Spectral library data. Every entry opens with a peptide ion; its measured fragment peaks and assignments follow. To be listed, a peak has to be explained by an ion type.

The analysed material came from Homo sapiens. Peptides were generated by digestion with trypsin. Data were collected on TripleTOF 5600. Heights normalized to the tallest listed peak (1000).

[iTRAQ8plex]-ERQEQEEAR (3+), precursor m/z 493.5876
101.072|68 (immonium Q)
102.056|118 (immonium E)
112.087|149 (immonium R-NH3)
158.092|240 (y_1-NH3+)
175.119|462 (y_1+)
229.132|112 (y_2-NH3+)
240.100|65 (internal QE-H2O)
246.156|775 (y_2+)
258.107|65 (internal QE)
357.187|31 (y_3-H2O+)
359.712|29 (b_3++)
375.202|144 (y_3+)
406.260|46 (a_1+)
424.236|112 (b_4++)
434.256|193 (b_1+)
504.248|132 (y_4+)
573.333|73 (b_2-NH3+)
590.354|49 (b_2+)
614.281|44 (y_5-H2O+)
615.271|83 (y_5-NH3+)
632.307|66 (y_5+)
701.382|95 (b_3-NH3+)
743.323|37 (y_6-H2O+)
761.347|78 (y_6+)
830.428|31 (b_4-NH3+)
847.453|44 (b_4+)
889.400|64 (y_7+)
947.520|56 (a_5+)
975.520|118 (b_5+)
1087.513|29 (b_6-NH3+)
1104.558|188 (b_6+)
1205.614|52 (a_7+)
1233.604|198 (b_7+)
1478.750|1000 (precursor+)
Est. probability: 99%

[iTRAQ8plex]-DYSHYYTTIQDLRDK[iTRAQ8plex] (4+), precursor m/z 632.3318
110.071|1000 (immonium H)
111.073|35 (immonium H isotope)
136.074|646 (immonium Y)
197.103|37 (internal SH-CO)
225.096|43 (internal SH)
244.095|67 (internal QD)
305.210|146 (intact tag)
420.241|631 (b_1+)
451.318|275 (y_1+)
555.307|69 (a_2+)
566.342|73 (y_2+)
567.263|38 (b_6++)
583.296|179 (b_2+)
596.343|37 (y_7++)
608.789|37 (b_7-H2O++)
642.333|116 (a_3+)
646.879|69 (y_8++)
652.320|431 (b_3-H2O+)
670.333|521 (b_3+)
697.403|115 (y_9++)
705.430|44 (y_3-NH3+)
779.397|124 (a_4+)
789.381|104 (b_4-H2O+)
807.393|135 (b_4+)
835.531|430 (y_4+)
950.551|40 (y_5+)
970.464|110 (b_5+)
1556.870|125 (y_10+)
1691.774|43 (b_11+)
1719.941|99 (y_11+)
Est. probability: 99%